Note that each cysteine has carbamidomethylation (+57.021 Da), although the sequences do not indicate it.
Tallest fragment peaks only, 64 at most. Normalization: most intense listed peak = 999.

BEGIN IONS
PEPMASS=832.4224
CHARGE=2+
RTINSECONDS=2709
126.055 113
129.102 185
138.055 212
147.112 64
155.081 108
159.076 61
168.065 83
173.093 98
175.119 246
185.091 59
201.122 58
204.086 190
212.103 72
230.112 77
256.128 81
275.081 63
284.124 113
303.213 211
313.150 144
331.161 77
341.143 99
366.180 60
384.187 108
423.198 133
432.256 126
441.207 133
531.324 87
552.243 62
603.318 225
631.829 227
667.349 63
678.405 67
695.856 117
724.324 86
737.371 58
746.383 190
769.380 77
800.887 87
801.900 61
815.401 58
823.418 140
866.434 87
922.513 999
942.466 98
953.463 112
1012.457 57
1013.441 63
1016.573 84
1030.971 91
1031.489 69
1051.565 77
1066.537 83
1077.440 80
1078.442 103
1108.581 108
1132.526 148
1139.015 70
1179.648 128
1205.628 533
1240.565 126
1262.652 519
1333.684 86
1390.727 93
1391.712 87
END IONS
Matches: {"ATTGAGPGEPFFVEKR": 0.99}
Mods: none | Monoisotopic mass: 1662.8366 Da | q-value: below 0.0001 | Neutral mass: 1662.830 Da | Order not shown by the fragments: A1-T2, P10-F12
Fragment matches:
155.081 b2-H2O+
159.076 int TG
173.093 b2+
175.119 y1+
212.103 int GPG
230.112 int TGA
256.128 b3-H2O+
284.124 int PGE
303.213 y2+
313.150 b4-H2O+
331.161 b4+
341.143 int GPGE
384.187 b5-H2O+
432.256 y3+
441.207 b6-H2O+
531.324 y4+
603.318 y10++
631.829 y11++
667.349 y12++
695.856 y13++
724.324 b9-H2O+
737.371 y14-H2O++
746.383 y14++
823.418 precursor-H2O++
922.513 y7+
1051.565 y8+
1108.581 y9+
1205.628 y10+
1262.652 y11+
1333.684 y12+

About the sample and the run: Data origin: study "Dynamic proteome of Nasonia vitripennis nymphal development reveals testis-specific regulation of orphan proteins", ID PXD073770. Origin (species): Nasonia vitripennis. Proteins were subjected to digestion with trypsin. The experiment used Q Exactive HF as its mass spectrometer.